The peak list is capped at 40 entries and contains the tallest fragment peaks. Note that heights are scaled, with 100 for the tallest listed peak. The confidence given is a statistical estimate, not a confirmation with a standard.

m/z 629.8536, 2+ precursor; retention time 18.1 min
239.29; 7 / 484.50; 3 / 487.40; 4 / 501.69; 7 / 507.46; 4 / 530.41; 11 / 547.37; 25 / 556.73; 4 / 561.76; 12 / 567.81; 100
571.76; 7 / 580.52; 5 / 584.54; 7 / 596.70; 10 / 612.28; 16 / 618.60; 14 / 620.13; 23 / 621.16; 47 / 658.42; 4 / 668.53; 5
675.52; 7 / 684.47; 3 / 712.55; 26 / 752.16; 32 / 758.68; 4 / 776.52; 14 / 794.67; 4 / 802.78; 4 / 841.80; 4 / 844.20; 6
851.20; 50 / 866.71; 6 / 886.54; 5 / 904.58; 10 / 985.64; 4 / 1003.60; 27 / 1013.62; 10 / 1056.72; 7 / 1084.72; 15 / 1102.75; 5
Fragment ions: y5 547.37; y6 675.52; y7 776.52; y8 904.58; y9 1003.60; y10²⁺ 580.52; b5 584.54; b6 712.55; b8 866.71; b9 1013.62; b9²⁺ 507.46; b10 1084.72; y5-NH3 530.41; y6-NH3 658.42; y8-H2O 886.54; b2-NH3 239.29; a6 684.47; a10 1056.72; precursor-H2O²⁺ 621.16
ID: VRVQTQPGFAR
Match probability: 0.99
Formula: C55H91N19O15
Precursor error: -1.2 ppm
Matched intensity: 43%
Bonds covered: 9 of 10
Observed mass: 1257.693 Da

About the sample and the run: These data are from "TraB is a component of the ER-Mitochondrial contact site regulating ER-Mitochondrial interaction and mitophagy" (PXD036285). The sample was taken from Arabidopsis thaliana. Sample conditions: material: cell suspension culture; strain: PSB-D. Proteolysis was carried out with trypsin. Analysis was carried out on LTQ Orbitrap Velos. Fragment m/z values are accurate only to about 0.5.